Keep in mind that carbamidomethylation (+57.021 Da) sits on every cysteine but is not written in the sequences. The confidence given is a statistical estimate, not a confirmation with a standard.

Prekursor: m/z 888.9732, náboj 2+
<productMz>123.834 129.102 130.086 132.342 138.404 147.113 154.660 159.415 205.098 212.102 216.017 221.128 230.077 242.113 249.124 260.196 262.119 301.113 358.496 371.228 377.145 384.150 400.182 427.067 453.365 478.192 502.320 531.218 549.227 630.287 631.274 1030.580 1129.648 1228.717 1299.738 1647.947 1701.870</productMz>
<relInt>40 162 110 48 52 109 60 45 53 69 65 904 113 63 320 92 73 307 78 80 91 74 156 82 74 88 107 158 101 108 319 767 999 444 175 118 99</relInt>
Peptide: TFNDAVVGDEVKIELK
Probability correct: 50%
Not ruled out: TFNDAVVGDEVKIEIK [50%]
Leucine and isoleucine cannot be told apart here.
Neutral mass: 1775.932 Da
Peak annotations for the leading candidate: [(147.113, "y1"), (260.196, "y2"), (502.320, "y4"), (1030.580, "y9"), (1129.648, "y10"), (1228.717, "y11"), (1299.738, "y12"), (249.124, "b2"), (478.192, "b4"), (549.227, "b5"), (129.102, "y1-H2O"), (130.086, "y1-NH3"), (371.228, "y3-H2O"), (531.218, "b5-H2O"), (630.287, "b6-H2O"), (631.274, "b6-NH3"), (221.128, "a2"), (230.077, "int(ND)"), (262.119, "int(FN)"), (301.113, "int(NDA)"), (377.145, "int(FND)"), (400.182, "int(NDAV)")]

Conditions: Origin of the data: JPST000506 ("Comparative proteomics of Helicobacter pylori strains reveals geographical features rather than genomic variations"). Sample conditions: organism: Helicobacter pylori. enzyme=trypsin.